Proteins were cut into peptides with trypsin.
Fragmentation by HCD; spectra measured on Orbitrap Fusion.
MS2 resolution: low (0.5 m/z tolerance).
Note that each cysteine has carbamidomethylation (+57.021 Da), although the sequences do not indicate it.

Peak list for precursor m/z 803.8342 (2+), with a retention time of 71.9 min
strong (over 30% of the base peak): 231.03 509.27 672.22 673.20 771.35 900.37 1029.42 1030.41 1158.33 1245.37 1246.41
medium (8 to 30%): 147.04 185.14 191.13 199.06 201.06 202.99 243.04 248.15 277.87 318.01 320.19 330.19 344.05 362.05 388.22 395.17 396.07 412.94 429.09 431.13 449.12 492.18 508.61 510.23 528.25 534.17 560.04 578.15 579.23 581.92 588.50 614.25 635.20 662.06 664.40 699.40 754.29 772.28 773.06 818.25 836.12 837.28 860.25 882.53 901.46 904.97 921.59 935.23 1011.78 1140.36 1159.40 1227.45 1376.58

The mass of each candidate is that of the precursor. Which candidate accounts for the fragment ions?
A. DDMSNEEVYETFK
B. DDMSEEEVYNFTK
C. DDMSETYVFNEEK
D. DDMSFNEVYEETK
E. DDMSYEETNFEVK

Choose B, DDMSEEEVYNFTK. Totals of matched b and y ions: 8 for A, 17 for B, 9 for C, 9 for D and 7 for E.

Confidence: very high
Ion assignments: 147.04 [y1]; 248.15 [y2]; 395.17 [y3]; 509.27 [y4]; 672.22 [y5]; 771.35 [y6]; 900.37 [y7]; 1029.42 [y8]; 1158.33 [y9]; 1245.37 [y10]; 1376.58 [y11]; 231.03 [b2]; 362.05 [b3]; 449.12 [b4]; 578.15 [b5]; 836.12 [b7]; 935.23 [b8]; 492.18 [y4-NH3]; 754.29 [y6-NH3]; 344.05 [b3-H2O]; 431.13 [b4-H2O]; 560.04 [b5-H2O]; 818.25 [b7-H2O]; 202.99 [a2]; 510.23 [y4 M+1]; 673.20 [y5 M+1]; 772.28 [y6 M+1]; 901.46 [y7 M+1]; 1030.41 [y8 M+1]; 1159.40 [y9 M+1]; 1246.41 [y10 M+1]